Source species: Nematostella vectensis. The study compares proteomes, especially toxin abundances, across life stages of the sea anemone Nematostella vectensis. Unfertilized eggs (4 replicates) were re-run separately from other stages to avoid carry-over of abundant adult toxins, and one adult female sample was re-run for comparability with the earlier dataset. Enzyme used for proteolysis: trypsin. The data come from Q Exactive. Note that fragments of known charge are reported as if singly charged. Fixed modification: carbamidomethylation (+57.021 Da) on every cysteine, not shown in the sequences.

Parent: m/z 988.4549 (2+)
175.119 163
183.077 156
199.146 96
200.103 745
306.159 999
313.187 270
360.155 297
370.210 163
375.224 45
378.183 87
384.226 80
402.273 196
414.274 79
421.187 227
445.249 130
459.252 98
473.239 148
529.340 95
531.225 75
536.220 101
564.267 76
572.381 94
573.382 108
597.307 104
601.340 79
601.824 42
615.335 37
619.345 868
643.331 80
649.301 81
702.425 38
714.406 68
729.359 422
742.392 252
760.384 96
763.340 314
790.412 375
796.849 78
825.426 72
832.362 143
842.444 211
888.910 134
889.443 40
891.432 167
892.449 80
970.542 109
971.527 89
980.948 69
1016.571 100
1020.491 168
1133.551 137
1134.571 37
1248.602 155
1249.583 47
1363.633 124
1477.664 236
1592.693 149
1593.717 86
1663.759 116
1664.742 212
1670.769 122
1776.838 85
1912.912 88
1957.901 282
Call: AQLADNDDLEKNLDDMR (99%)
Formula: C79H130N24O33S | Precursor error: -0.0 ppm | Explained intensity: 45% | Backbone bonds with an ion: 15 of 16 | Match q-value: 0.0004 | Source protein: Uncharacterized protein (NEMVEDRAFT_v1g246748, A7SQE6) | Precursor neutral mass: 1974.895 Da | Stretches of unproven order: A1-Q2
Assignments:
175.119 163 y1
183.077 156 b2-NH3
199.146 96 n/a
200.103 745 b2
306.159 999 y2
313.187 270 b3
360.155 297 n/a
370.210 163 n/a
375.224 45 n/a
378.183 87 n/a
384.226 80 b4
402.273 196 n/a
414.274 79 n/a
421.187 227 y3
445.249 130 n/a
459.252 98 n/a
473.239 148 n/a
529.340 95 n/a
531.225 75 n/a
536.220 101 y4
564.267 76 n/a
572.381 94 n/a
573.382 108 n/a
597.307 104 n/a
601.340 79 n/a
601.824 42 n/a
615.335 37 n/a
619.345 868 n/a
643.331 80 n/a
649.301 81 y5
702.425 38 n/a
714.406 68 n/a
729.359 422 n/a
742.392 252 n/a
760.384 96 n/a
763.340 314 y6
790.412 375 n/a
796.849 78 y13^2+
825.426 72 n/a
832.362 143 y14^2+
842.444 211 n/a
888.910 134 y15^2+
889.443 40 n/a
891.432 167 y7
892.449 80 n/a
970.542 109 n/a
971.527 89 n/a
980.948 69 n/a
1016.571 100 n/a
1020.491 168 y8
1133.551 137 y9
1134.571 37 n/a
1248.602 155 y10
1249.583 47 n/a
1363.633 124 y11
1477.664 236 y12
1592.693 149 y13
1593.717 86 n/a
1663.759 116 n/a
1664.742 212 n/a
1670.769 122 b15
1776.838 85 y15
1912.912 88 n/a
1957.901 282 n/a